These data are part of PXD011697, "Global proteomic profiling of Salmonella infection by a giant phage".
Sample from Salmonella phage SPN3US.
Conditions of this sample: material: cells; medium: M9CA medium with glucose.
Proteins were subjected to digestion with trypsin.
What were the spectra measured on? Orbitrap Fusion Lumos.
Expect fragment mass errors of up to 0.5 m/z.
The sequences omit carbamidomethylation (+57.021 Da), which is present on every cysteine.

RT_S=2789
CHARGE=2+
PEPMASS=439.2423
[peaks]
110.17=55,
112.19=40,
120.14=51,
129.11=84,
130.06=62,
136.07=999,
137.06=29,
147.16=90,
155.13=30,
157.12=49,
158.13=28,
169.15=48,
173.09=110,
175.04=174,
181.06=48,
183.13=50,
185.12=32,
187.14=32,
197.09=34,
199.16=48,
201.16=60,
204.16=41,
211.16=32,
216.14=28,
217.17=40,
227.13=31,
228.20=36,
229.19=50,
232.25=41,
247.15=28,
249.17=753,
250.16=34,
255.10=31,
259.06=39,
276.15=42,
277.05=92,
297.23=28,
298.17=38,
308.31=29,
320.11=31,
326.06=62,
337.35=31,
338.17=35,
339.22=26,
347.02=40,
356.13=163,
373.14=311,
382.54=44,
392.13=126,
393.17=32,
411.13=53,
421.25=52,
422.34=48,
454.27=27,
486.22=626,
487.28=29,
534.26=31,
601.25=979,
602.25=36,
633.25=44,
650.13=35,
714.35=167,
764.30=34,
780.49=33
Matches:
1) YIDIPTR [99%]
Modified residues: none | Calculated monoisotopic mass: 876.4705 Da | Precursor error: -0.5 ppm | Intensity explained: 53% | Bond coverage: 6 of 6 | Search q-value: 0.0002 | Species: Salmonella phage | Observed mass: 876.470 Da | Residues whose order the peaks leave open: none
Peak assignments:
m/z 175.04: y1
m/z 249.17: a2
m/z 276.15: y2
m/z 277.05: b2
m/z 356.13: y3-NH3
m/z 373.14: y3
m/z 392.13: b3
m/z 393.17: b3 M+1
m/z 486.22: y4
m/z 601.25: y5
m/z 602.25: b5
m/z 714.35: y6